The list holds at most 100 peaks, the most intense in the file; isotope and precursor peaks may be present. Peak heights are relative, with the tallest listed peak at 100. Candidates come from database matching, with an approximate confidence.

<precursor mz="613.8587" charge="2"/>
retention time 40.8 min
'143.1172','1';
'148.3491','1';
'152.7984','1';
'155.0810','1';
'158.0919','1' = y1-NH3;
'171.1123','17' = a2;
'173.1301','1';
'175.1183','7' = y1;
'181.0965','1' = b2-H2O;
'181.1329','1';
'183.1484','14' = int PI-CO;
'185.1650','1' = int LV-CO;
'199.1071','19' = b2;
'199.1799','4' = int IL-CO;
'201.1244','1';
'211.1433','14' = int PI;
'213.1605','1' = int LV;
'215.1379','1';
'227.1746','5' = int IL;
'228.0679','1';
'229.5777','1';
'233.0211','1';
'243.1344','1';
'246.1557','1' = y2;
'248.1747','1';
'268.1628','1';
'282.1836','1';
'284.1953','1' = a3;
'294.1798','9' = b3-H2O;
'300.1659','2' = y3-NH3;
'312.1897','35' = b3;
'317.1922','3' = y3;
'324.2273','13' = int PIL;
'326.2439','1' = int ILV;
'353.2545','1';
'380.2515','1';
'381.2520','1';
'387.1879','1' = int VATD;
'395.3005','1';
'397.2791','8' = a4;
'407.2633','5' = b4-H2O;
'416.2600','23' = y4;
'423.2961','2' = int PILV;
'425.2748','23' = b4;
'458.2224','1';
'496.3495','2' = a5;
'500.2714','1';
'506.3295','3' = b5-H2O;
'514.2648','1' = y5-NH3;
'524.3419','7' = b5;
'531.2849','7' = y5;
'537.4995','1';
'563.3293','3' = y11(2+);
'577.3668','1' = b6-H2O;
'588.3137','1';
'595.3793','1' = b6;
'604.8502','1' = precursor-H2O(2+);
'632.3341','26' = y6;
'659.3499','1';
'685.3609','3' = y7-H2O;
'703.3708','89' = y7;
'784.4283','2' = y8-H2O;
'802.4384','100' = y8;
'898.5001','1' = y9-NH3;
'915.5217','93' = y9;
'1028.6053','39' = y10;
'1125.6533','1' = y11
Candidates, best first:
#1 TPILVATDVAAR - 99%
Calculated monoisotopic mass: 1225.7030 Da; Error: -0.2 ppm; Order taken from the database: none

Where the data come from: Species of origin: Arabidopsis thaliana. Digested with trypsin.